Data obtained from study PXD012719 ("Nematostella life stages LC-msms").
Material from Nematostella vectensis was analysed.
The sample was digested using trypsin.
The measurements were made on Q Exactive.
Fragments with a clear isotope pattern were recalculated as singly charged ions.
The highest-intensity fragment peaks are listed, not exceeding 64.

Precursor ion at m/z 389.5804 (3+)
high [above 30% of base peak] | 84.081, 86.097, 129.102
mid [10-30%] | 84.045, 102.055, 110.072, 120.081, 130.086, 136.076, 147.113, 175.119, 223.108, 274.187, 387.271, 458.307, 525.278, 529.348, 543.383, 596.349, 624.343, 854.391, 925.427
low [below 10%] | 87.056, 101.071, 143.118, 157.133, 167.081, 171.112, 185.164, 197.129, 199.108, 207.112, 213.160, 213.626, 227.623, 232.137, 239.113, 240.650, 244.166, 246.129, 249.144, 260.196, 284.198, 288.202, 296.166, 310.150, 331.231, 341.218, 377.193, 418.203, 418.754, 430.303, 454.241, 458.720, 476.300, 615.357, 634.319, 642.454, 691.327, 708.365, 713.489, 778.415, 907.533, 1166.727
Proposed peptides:
#1 SKTHAVIVALK | near certain
PTMs: none
Calculated monoisotopic mass: 1165.7183 Da
Error: +0.9 ppm
Intensity explained: 56%
Backbone bonds with an ion: 8 of 10
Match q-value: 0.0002
Measured neutral mass: 1165.719 Da
Fragment annotation: 86.10 is L/I immonium, 129.10 is y1-H2O, 84.08 is K-NH3 immonium, 110.07 is H immonium, 147.11 is y1, 130.09 is y1-NH3, 525.28 is b5, 624.34 is b6, 543.38 is y5, 596.35 is a6, 430.30 is y4, 1166.73 is prec, 331.23 is y3, 284.20 is int. AVI, 260.20 is y2, 454.24 is b4, 476.30 is y9^2, 227.62 is b4^2, 713.49 is y7, 199.11 is b2-NH3, 418.75 is b8^2, 642.45 is y6, 310.15 is int. THA, 907.53 is b9